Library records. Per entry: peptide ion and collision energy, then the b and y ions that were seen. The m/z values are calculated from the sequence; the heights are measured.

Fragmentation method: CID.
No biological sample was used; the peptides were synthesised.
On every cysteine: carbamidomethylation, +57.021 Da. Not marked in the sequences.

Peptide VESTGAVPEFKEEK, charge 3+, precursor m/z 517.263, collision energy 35
(661.335, 100) y(12)++
(725.857, 18) y(13)++
(229.118, 16) b(2)+
(567.295, 12) y(10)++
(453.732, 10) y(7)++
(617.819, 9) y(11)++
(906.457, 5) y(7)+
(276.155, 3) y(2)+
(340.684, 3) y(5)++
(503.266, 3) y(8)++
(538.785, 2) y(9)++
(637.817, 2) b(12)++
(316.150, 1) b(3)+
(474.219, 1) b(5)+
(644.325, 1) b(7)+

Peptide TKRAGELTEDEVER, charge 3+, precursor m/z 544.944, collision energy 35
(647.299, 100) y(5)+
(776.342, 71) y(6)+
(429.246, 48) b(8)++
(378.722, 41) b(7)++
(532.273, 40) y(4)+
(877.390, 36) y(7)+
(756.436, 33) b(7)+
(493.767, 31) b(9)++
(403.230, 27) y(3)+
(615.802, 27) b(11)++
(702.342, 24) y(12)++
(643.352, 23) b(6)+
(729.857, 19) b(13)++
(514.310, 18) b(5)+
(439.199, 15) y(7)++
(304.162, 14) y(2)+
(665.336, 14) b(12)++
(495.741, 11) y(8)++
(322.180, 8) b(6)++
(857.484, 7) b(8)+
(175.119, 6) y(1)+
(386.251, 4) b(3)+
(551.280, 4) b(10)++
(990.474, 4) y(8)+
(457.288, 3) b(4)+
(388.675, 2) y(6)++
(766.389, 2) y(13)++
(230.150, 1) b(2)+
(986.527, 1) b(9)+

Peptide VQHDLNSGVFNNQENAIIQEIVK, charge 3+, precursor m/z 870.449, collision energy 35
(729.451, 100) y(6)+
(842.535, 72) y(7)+
(1027.615, 59) y(9)+
(950.469, 58) b(9)+
(616.366, 46) y(5)+
(830.439, 46) y(14)++
(1156.657, 44) y(10)+
(952.000, 32) y(17)++
(913.572, 31) y(8)+
(940.948, 30) b(17)++
(791.866, 25) b(14)++
(1097.537, 23) b(10)+
(727.345, 22) b(13)++
(488.308, 19) y(4)+
(997.490, 19) b(18)++
(1232.117, 19) b(22)++
(884.406, 17) b(16)++
(1126.041, 16) b(20)++
(1182.583, 16) b(21)++
(707.347, 14) b(6)+
(756.904, 14) y(13)++
(1061.519, 14) b(19)++
(1211.580, 13) b(11)+
(1284.716, 13) y(11)+
(699.883, 10) y(12)++
(848.887, 10) b(15)++
(663.315, 9) b(12)++
(794.379, 9) b(7)+
(851.401, 9) b(8)+
(359.265, 8) y(3)+
(642.862, 7) y(11)++
(1009.021, 7) y(18)++
(593.304, 6) b(5)+
(1325.623, 6) b(12)+
(1398.759, 6) y(12)+
(1191.606, 5) y(21)++
(480.220, 4) b(4)+
(606.294, 4) b(11)++
(908.484, 4) y(16)++
(1512.802, 4) y(13)+
(475.738, 3) b(9)++
(1065.563, 3) y(19)++
(365.193, 2) b(3)+
(426.204, 2) b(8)++
(549.272, 2) b(10)++
(879.973, 2) y(15)++
(1453.682, 2) b(13)+
(1659.870, 2) y(14)+
(578.832, 1) y(10)++

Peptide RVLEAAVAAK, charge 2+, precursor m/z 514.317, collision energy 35
(881.520, 100) b(9)+
(739.446, 88) b(7)+
(810.483, 84) b(8)+
(640.378, 56) b(6)+
(370.227, 38) b(7)++
(289.187, 35) y(3)+
(218.150, 28) y(2)+
(405.745, 24) b(8)++
(498.303, 23) b(4)+
(530.330, 16) y(6)+
(320.692, 11) b(6)++
(569.341, 10) b(5)+
(388.255, 9) y(4)+
(871.525, 8) y(9)+
(772.456, 6) y(8)+
(147.113, 5) y(1)+
(459.293, 4) y(5)+
(369.261, 2) b(3)+
(441.264, 2) b(9)++
(659.372, 2) y(7)+
(285.174, 1) b(5)++

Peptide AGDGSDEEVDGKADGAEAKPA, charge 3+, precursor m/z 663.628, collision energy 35
(873.395, 100) y(18)++
(614.812, 83) y(13)++
(930.908, 82) y(19)++
(901.887, 80) b(19)++
(801.368, 72) y(16)++
(844.884, 59) y(17)++
(565.278, 57) y(12)++
(507.764, 53) y(11)++
(743.855, 46) y(15)++
(643.341, 38) y(7)+
(679.333, 37) y(14)++
(959.419, 33) y(20)++
(860.327, 28) b(9)+
(829.405, 26) y(9)+
(586.320, 25) y(6)+
(758.368, 22) y(8)+
(802.321, 22) b(17)++
(975.354, 20) b(10)+
(616.257, 17) b(13)++
(837.840, 17) b(18)++
(515.282, 16) y(5)+
(632.216, 15) b(7)+
(761.258, 15) b(8)+
(386.240, 14) y(4)+
(503.173, 8) b(6)+
(244.093, 7) b(3)+
(479.254, 7) y(10)++
(950.414, 7) b(20)++
(957.500, 7) y(10)+
(301.114, 6) b(4)+
(315.203, 5) y(3)+
(388.146, 5) b(5)+
(673.771, 5) b(14)++
(1014.521, 5) y(11)+
(187.108, 4) y(2)+
(415.206, 4) y(9)++
(580.739, 4) b(12)++
(702.281, 4) b(15)++
(1032.375, 4) b(11)+
(737.800, 3) b(16)++
(1129.548, 3) y(12)+
(258.145, 2) y(5)++
(1346.534, 2) b(14)+
(1603.635, 2) b(17)+
(379.688, 1) y(8)++
(1674.672, 1) b(18)+

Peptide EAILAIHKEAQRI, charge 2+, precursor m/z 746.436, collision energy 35
(881.495, 100) y(7)+
(681.914, 82) y(12)++
(616.341, 68) y(5)+
(487.299, 62) y(4)+
(1065.616, 49) y(9)+
(680.888, 48) b(12)++
(994.579, 43) y(8)+
(498.292, 36) b(5)+
(538.809, 35) b(10)++
(589.854, 34) y(10)++
(533.312, 30) y(9)++
(646.396, 24) y(11)++
(441.251, 17) y(7)++
(611.376, 16) b(6)+
(314.171, 15) b(3)+
(427.255, 15) b(4)+
(876.530, 13) b(8)+
(1005.573, 11) b(9)+
(288.203, 9) y(2)+
(374.721, 9) b(7)++
(416.262, 9) y(3)+
(503.290, 8) b(9)++
(1178.700, 8) y(10)+
(1204.668, 7) b(11)+
(602.838, 4) b(11)++
(1076.610, 4) b(10)+
(438.769, 3) b(8)++

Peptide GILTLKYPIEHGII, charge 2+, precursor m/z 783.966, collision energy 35
(718.419, 100) b(13)++
(661.877, 62) b(12)++
(941.509, 26) y(8)+
(633.366, 22) b(11)++
(1069.604, 16) y(9)+
(698.914, 9) y(12)++
(1128.666, 9) b(10)+
(642.372, 8) y(11)++
(439.266, 6) y(4)+
(498.329, 6) b(5)+
(1182.688, 6) y(10)+
(385.245, 5) b(4)+
(999.624, 5) b(9)+
(568.309, 4) y(5)+
(284.197, 3) b(3)+
(626.424, 3) b(6)+
(789.487, 3) b(7)+
(1283.736, 3) y(11)+
(591.848, 2) y(10)++
(681.393, 2) y(6)+
(1265.725, 2) b(11)+
(564.837, 1) b(10)++

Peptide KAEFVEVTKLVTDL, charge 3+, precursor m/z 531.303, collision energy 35
(730.903, 100) b(13)++
(622.866, 43) b(11)++
(673.390, 28) b(12)++
(732.403, 20) y(13)++
(516.790, 17) b(9)++
(348.177, 16) y(3)+
(509.295, 10) y(9)++
(573.332, 9) b(10)++
(452.742, 8) b(8)++
(704.361, 8) b(6)+
(444.774, 5) y(8)++
(247.129, 4) y(2)+
(447.245, 4) y(4)+
(696.885, 4) y(12)++
(789.472, 4) y(7)+
(288.163, 3) b(5)++
(395.239, 3) y(7)++
(402.219, 3) b(7)++
(476.250, 3) b(4)+
(560.329, 3) y(5)+
(688.424, 3) y(6)+
(803.430, 3) b(7)+
(352.684, 2) b(6)++
(575.319, 2) b(5)+
(329.182, 1) b(3)+
(888.540, 1) y(8)+

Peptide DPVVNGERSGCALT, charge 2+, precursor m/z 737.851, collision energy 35
(678.322, 100) b(13)++
(621.780, 64) b(12)++
(680.338, 35) y(13)++
(1064.479, 17) y(10)+
(1242.553, 9) b(12)+
(312.155, 8) b(3)+
(608.271, 8) y(6)+
(950.436, 8) y(9)+
(1163.547, 8) y(11)+
(411.224, 7) b(4)+
(586.262, 7) b(11)++
(867.432, 6) b(8)+
(525.267, 5) b(5)+
(711.331, 5) b(7)+
(954.464, 5) b(9)+
(764.372, 4) y(7)+
(1171.516, 4) b(11)+
(582.288, 3) b(6)+
(1011.485, 3) b(10)+
(382.690, 2) y(7)++
(506.246, 2) b(10)++
(521.239, 2) y(5)+
(631.812, 2) y(12)++
(893.415, 2) y(8)+
(464.217, 1) y(4)+

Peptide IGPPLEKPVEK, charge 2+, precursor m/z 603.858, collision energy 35
(518.805, 100) y(9)++
(547.316, 32) y(10)++
(939.551, 11) y(8)+
(472.277, 5) y(4)+
(470.279, 4) y(8)++
(1060.604, 4) b(10)+
(729.414, 3) y(6)+
(842.498, 2) y(7)+
(931.561, 2) b(9)+
(478.302, 1) b(5)+
(735.440, 1) b(7)+
(1036.604, 1) y(9)+

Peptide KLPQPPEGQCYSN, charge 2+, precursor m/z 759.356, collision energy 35
(1051.415, 100) y(9)+
(467.298, 39) b(4)+
(693.330, 28) b(12)++
(1276.526, 17) y(11)+
(649.814, 14) b(11)++
(975.526, 7) b(9)+
(790.446, 6) b(7)+
(1298.620, 6) b(11)+
(1135.556, 5) b(10)+
(728.267, 4) y(6)+
(543.187, 3) y(4)+
(954.362, 3) y(8)+
(242.186, 2) b(2)+
(339.239, 1) b(3)+
(383.156, 1) y(3)+
(564.350, 1) b(5)+
(847.467, 1) b(8)+